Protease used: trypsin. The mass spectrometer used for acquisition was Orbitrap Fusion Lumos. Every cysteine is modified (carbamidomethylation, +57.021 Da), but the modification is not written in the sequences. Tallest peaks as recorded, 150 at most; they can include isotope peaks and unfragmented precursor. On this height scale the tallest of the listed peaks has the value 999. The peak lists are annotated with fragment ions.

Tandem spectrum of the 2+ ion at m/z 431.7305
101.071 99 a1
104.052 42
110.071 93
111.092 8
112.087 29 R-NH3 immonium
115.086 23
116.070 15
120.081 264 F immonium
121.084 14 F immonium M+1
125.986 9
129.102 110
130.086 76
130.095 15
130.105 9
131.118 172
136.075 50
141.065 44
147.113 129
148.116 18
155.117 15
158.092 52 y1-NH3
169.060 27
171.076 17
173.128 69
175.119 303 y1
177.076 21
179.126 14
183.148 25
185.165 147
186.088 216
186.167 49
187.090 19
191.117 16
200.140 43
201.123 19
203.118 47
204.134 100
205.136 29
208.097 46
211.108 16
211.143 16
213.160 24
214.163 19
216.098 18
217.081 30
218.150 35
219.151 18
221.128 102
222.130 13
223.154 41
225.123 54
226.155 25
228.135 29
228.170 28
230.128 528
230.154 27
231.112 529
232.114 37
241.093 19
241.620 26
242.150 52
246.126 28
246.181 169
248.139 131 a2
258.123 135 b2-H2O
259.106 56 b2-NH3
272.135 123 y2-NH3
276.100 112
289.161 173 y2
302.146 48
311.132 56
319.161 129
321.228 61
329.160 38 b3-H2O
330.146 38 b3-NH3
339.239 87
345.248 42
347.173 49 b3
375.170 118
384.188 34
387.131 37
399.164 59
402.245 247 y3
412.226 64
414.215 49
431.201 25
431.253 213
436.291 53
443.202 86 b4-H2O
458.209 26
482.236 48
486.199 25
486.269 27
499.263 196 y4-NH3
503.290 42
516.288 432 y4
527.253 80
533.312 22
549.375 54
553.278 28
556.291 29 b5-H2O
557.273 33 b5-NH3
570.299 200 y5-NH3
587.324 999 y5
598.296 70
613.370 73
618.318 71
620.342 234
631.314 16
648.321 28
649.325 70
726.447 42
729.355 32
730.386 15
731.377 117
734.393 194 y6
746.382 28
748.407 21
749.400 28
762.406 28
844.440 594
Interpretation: QFANLNR
Confidence in the match: very high
Alternatives: none
Modifications: none
Chemical formula: C37H59N13O11
Calculated mass: 861.4457 Da
Precursor mass error: +0.9 ppm
Order taken from the database: none